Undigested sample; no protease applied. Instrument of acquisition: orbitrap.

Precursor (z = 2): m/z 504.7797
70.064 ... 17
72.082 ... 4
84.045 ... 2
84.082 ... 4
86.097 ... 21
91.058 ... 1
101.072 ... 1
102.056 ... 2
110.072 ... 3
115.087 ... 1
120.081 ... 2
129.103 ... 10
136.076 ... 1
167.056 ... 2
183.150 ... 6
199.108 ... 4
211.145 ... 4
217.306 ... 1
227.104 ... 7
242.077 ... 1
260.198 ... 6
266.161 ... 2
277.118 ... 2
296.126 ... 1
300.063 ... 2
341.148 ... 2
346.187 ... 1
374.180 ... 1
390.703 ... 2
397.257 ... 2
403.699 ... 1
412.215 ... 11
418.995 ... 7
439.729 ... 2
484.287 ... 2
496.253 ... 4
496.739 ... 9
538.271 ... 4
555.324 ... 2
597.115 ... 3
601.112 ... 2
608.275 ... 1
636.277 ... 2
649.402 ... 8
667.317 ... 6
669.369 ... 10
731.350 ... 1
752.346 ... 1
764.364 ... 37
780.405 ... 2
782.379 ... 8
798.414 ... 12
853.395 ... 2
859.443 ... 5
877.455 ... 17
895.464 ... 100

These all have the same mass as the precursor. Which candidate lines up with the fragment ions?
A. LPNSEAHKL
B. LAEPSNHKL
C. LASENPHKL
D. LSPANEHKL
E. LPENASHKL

(E)

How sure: 0.99
Peak labels: 260.198 y2+ | 397.257 y3+ | 484.287 y4+ | 555.324 y5+ | 669.369 y6+ | 798.414 y7+ | 895.464 y8+ | 211.145 b2+ | 877.455 b8+ | 780.405 y7-H2O+ | 390.703 y7-H2O++ | 731.350 b7-H2O+ | 859.443 b8-H2O+ | 183.150 a2+ | 199.108 internal-PE-CO | 227.104 internal-PE | 266.161 internal-HK | 341.148 internal-PEN | 636.277 internal-PENASH | 70.064 immonium P | 84.045 immonium E-H2O | 84.082 immonium K-NH3 | 86.097 immonium L/I | 102.056 immonium E | 110.072 immonium H